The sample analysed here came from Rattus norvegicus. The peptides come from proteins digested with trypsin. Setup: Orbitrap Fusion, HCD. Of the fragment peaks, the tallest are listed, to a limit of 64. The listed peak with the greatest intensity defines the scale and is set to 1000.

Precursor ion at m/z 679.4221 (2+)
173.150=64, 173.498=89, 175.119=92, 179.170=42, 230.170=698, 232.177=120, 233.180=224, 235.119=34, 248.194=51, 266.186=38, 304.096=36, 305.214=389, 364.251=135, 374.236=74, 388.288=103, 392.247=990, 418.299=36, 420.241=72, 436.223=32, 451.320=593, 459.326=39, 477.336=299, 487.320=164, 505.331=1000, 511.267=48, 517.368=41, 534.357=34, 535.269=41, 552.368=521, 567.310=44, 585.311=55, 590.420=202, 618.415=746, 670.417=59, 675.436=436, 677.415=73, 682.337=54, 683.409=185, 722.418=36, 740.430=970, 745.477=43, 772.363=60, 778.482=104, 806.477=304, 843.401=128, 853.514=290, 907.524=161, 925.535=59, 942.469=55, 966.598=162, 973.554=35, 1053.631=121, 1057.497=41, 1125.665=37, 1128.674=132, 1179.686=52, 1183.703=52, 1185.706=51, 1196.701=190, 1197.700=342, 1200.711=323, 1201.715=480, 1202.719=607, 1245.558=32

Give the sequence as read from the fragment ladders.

Precursor neutral mass is 1356.830 Da (m/z 679.4221, charge state 2+).

y series, reading in from the C-terminus, initial value water plus a proton (19.018):
y1 451.320: +432.302 = K(+304.21)
y2 552.368: +101.048 = T
y3 683.409: +131.041 = M
y4 740.430: +57.021 = G
y5 853.514: +113.084 = L/I
y6 966.598: +113.084 = L/I
What remains between the final y ion and the whole peptide (MH+)? 391.24 = S with the terminal +304.21

Here is the b series, read from the N-terminus and starting from a proton (1.007):
b1 392.247: +391.240 = S with the terminal +304.21
b2 505.331: +113.084 = L/I
b3 618.415: +113.084 = L/I
b4 675.436: +57.021 = G
b5 806.477: +131.041 = M
b6 907.524: +101.047 = T
Mass difference, last b ion to MH+ minus H2O: 432.30 = K(+304.21)

The matched sequence, (+304.21)-SLIGMTK(+304.21), has a theoretical mass of 1356.830 Da. The steps do not tell L from I, so the letters chosen there are not shown by the ladders.

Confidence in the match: 99%
Annotated peaks: 451.320 -> y1, 552.368 -> y2, 683.409 -> y3, 740.430 -> y4, 853.514 -> y5, 966.598 -> y6, 392.247 -> b1, 505.331 -> b2, 618.415 -> b3, 675.436 -> b4, 806.477 -> b5, 907.524 -> b6, 534.357 -> y2-H2O, 722.418 -> y4-H2O, 487.320 -> b2-H2O, 364.251 -> a1, 477.336 -> a2, 590.420 -> a3, 778.482 -> a5, 670.417 -> p-H2O²⁺, 305.214 -> tag ion